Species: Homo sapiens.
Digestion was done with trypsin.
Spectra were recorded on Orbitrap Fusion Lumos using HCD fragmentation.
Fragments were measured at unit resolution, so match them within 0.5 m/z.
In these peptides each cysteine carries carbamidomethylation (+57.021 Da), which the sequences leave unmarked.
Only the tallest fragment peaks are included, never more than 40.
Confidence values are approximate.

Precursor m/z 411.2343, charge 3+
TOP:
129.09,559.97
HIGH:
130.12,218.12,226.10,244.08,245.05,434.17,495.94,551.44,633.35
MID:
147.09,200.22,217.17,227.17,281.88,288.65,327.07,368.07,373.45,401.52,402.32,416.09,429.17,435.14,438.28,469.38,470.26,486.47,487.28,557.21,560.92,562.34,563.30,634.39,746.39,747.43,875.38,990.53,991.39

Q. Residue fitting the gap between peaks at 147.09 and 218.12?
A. The spacing of 71.03 matches alanine (A), whose residue mass is 71.04.

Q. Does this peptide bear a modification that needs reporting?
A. Negative.

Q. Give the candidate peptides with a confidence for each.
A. {"IKDELAKSEAK": "99%"}

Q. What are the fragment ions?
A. y1 147.09 | y2 218.12 | y4 434.17 | y5 562.34 | y5++ 281.88 | y6 633.35 | y7 746.39 | y8 875.38 | y8++ 438.28 | y9 990.53 | y9++ 495.94 | y10++ 559.97 | y1-H2O 129.09 | y8-H2O++ 429.17 | y6 iso1 634.39 | y7 iso1 747.43

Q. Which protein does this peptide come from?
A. Myosin-2 (MYH2, Q9UKX2), residues 865 to 875.

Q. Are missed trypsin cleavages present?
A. No cut occurred after K2 and K7, so the count is 2.

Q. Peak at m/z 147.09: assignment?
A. For m/z 147.09, the assignment is y1: the last residue (K), charge 1+.

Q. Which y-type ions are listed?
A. y1, y2, y4, y5, y6, y7, y8, y9 and y10.